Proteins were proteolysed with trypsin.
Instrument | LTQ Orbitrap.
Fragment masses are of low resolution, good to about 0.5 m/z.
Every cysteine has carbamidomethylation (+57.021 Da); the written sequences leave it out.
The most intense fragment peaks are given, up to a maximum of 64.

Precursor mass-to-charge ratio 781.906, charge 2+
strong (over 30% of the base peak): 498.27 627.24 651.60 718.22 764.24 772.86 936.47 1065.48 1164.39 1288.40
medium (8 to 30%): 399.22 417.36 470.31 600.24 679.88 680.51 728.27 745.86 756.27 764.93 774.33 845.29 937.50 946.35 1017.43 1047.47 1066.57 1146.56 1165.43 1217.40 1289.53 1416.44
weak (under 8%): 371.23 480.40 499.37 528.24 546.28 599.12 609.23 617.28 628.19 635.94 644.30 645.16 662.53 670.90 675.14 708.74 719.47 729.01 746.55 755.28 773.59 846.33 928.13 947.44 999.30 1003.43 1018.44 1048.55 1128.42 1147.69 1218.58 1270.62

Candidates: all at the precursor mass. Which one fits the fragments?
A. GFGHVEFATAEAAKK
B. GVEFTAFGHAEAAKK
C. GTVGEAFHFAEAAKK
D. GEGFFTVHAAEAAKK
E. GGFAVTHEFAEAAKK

A, which is GFGHVEFATAEAAKK. Looking at matched b and y ions, we get 23 for A, 12 for B, 15 for C, 12 for D and 14 for E.

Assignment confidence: very high
Ion assignments: 417.36 y4, 546.28 y5, 617.28 y6, 718.22 y7, 936.47 y9, 1065.48 y10, 1164.39 y11, 651.60 y12^2, 679.88 y13^2, 498.27 b5, 627.24 b6, 774.33 b7, 845.29 b8, 946.35 b9, 1017.43 b10, 1217.40 b12, 1288.40 b13, 1416.44 b14, 528.24 y5-18, 1047.47 y10-18, 609.23 b6-18, 756.27 b7-18, 999.30 b10-18, 1128.42 b11-18, 1270.62 b13-18, 371.23 a4, 470.31 a5, 399.22 b4 or y4-18, 600.24 y6-17 or b12-18^2, 1146.56 b11 or y11-18, 772.86 parent-18^2, 499.37 b5 isotope, 628.19 b6 isotope, 846.33 b8 isotope, 937.50 y9 isotope, 947.44 b9 isotope, 1018.44 b10 isotope, 1066.57 y10 isotope, 1165.43 y11 isotope, 1218.58 b12 isotope, 1289.53 b13 isotope